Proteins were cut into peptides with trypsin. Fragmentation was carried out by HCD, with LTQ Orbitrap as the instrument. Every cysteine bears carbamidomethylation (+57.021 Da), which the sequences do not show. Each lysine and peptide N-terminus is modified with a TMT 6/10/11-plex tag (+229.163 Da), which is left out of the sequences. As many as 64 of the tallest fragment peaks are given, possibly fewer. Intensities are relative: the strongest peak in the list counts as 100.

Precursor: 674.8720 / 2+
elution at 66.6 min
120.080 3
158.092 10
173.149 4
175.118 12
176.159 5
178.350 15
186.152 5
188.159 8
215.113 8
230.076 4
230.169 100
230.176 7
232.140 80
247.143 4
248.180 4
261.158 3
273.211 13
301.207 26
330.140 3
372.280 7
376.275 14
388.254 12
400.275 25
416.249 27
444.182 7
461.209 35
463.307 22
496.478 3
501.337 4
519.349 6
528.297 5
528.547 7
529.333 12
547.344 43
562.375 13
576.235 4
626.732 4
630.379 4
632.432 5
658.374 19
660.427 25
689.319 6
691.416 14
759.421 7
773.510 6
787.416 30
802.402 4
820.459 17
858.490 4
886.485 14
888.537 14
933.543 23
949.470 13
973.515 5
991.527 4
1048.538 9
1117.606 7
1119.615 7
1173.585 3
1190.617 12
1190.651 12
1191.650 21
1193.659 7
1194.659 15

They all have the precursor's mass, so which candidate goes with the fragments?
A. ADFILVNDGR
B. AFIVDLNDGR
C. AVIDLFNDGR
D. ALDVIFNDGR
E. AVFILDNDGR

Select E (AVFILDNDGR).

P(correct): 0.99
Peak annotations: 120.080 -> F immonium, 158.092 -> y1-17, 175.118 -> y1, 215.113 -> y2-17, 230.076 -> internal DN, 230.169 -> whole tag, 232.140 -> y2, 247.143 -> internal VF, 261.158 -> internal FI, 273.211 -> a1, 301.207 -> b1, 330.140 -> y3-17, 372.280 -> a2, 400.275 -> b2, 444.182 -> y4-17, 461.209 -> y4, 519.349 -> a3, 529.333 -> b3-18, 547.344 -> b3, 576.235 -> y5, 632.432 -> a4, 660.427 -> b4, 689.319 -> y6, 773.510 -> b5, 802.402 -> y7, 888.537 -> b6, 949.470 -> y8, 1048.538 -> y9, 1117.606 -> b8
Another precursor seems to contribute: WLEEVSK, 2+, precursor 674.90. Ions: 376.275 -> y1, 463.307 -> y2, 562.375 -> y3, 658.374 -> b3, 691.416 -> y4, 787.416 -> b4, 820.459 -> y5, 886.485 -> b5, 933.543 -> y6, 973.515 -> b6